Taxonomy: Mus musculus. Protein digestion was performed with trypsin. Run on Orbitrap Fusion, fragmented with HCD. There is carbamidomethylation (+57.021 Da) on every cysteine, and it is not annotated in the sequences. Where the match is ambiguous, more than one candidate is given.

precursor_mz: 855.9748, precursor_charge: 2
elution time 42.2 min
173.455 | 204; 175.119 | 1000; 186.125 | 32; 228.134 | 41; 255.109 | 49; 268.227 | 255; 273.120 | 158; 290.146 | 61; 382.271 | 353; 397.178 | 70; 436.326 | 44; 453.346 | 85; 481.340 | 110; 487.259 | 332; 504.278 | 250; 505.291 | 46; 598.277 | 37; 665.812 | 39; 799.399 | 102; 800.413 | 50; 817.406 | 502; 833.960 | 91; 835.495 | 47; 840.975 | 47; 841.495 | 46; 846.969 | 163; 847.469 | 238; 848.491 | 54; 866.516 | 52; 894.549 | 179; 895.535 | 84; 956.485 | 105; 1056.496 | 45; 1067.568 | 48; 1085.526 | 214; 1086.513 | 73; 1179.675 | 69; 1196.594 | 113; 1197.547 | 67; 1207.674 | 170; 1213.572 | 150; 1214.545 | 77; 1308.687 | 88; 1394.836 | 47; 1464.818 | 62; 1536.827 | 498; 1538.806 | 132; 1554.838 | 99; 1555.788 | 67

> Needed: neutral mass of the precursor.
1709.935 Da; that is (m/z − 1.00728) times 2.

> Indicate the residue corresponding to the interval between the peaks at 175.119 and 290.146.
The observed gap, 115.027, agrees with the residue mass of aspartate (D), 115.027.

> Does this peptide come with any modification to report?
Yes, it has myristoylation on the N-terminus.

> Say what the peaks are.
* 175.119 = y1
* 228.134 = VQ internal
* 268.227 = b1
* 273.120 = y2-NH3
* 290.146 = y2
* 382.271 = b2
* 453.346 = a3
* 481.340 = b3
* 487.259 = y8²⁺
* 504.278 = y4
* 799.399 = y7-H2O
* 817.406 = y7
* 846.969 = precursor-H2O²⁺
* 847.469 = precursor-NH3²⁺
* 894.549 = b6
* 956.485 = y8-NH3
* 1085.526 = y9-NH3
* 1179.675 = a9
* 1207.674 = b9
* 1213.572 = y10-NH3
* 1536.827 = b12

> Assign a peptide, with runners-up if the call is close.
(myr)-GNVQERPSETIDR
Confidence: 90%

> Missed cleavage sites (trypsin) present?
No, none.